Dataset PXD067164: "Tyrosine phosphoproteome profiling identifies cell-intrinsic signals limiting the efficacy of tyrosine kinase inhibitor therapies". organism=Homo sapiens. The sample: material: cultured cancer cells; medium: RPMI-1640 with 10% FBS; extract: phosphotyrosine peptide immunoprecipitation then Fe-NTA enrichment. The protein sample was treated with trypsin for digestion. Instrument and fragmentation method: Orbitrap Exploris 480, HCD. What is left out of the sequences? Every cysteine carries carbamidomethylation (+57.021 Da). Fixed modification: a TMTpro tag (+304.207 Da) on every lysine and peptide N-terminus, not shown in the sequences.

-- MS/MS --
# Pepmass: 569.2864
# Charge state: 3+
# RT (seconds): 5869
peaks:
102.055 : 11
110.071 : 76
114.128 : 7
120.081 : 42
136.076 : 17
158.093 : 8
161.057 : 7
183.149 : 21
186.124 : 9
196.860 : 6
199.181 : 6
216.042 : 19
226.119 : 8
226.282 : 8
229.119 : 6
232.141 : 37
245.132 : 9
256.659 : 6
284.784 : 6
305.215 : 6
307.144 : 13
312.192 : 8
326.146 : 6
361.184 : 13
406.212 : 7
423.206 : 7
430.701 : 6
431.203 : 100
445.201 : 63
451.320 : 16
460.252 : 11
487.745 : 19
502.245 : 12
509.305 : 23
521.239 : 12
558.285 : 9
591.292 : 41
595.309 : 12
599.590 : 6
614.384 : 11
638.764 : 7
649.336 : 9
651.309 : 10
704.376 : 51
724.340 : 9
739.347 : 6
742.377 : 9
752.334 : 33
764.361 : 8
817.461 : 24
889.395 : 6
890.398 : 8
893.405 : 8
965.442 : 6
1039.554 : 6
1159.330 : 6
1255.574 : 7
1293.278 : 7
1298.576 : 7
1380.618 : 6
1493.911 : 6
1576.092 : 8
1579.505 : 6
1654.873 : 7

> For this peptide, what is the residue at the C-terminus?
Arginine (R).

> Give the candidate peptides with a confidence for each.
  FGY[Phospho]HIIMVEGR (0.99)

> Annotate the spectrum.
H immonium: 110.071
b4²⁺: 445.201
y6: 704.376
F immonium: 120.081
y5: 591.292
y2: 232.141
b3: 752.334
y7: 817.461
b2: 509.305
Y(ph) immonium: 216.042
Y immonium: 136.076
y3: 361.184
y4: 460.252
E immonium: 102.055
b6²⁺: 558.285
int. IM: 245.132
a3: 724.340
y1-NH3: 158.093
tag ion: 305.215
b4: 889.395
int. VE: 229.119

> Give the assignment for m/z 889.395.
m/z 889.395, ion b4, the first 4 residues (FGYH), charge 1+.

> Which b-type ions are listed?
b2, b3, b4 and b6.

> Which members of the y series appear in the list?
y2, y3, y4, y5, y6 and y7.

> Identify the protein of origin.
Peptidyl-prolyl cis-trans isomerase NIMA-interacting 4 (PIN4, Q9Y237), residues 120 to 130.